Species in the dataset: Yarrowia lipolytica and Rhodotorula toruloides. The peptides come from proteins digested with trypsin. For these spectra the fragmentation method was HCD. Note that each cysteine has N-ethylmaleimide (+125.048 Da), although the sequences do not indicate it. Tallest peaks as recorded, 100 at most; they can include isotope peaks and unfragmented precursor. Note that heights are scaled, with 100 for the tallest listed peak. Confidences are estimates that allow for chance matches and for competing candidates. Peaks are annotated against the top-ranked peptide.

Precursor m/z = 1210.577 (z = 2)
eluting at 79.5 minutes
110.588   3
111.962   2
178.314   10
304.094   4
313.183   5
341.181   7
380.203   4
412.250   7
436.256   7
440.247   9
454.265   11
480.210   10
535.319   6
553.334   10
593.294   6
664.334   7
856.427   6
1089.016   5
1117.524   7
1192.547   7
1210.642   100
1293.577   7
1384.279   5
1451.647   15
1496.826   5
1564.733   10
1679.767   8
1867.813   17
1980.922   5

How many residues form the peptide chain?
It contains 23 residues.

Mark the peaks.
1867.813: y17, 1451.647: y13, 480.210: y4, 1564.733: y14, 553.334: b6, 440.247: b5, 1679.767: y15, 1117.524: y21^2, 341.181: b4, 664.334: y6, 1192.547: y10, 1293.577: y11, 593.294: y5, 535.319: b6-H2O, 856.427: b9, 1980.922: y18, 1089.016: y20^2, 304.094: int(GMD)

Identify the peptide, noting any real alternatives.
#1 VSGPVIGMDLGTTNSCVALM[+15.9949]EGK (very high)

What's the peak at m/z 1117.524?
The annotation at m/z 1117.524 is y21^2, which stands for the last 21 residues (GPVIGMDLGTTNSCVALMEGK), charge 2+.

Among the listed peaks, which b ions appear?
b4, b5, b6 and b9.

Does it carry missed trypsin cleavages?
No missed sites.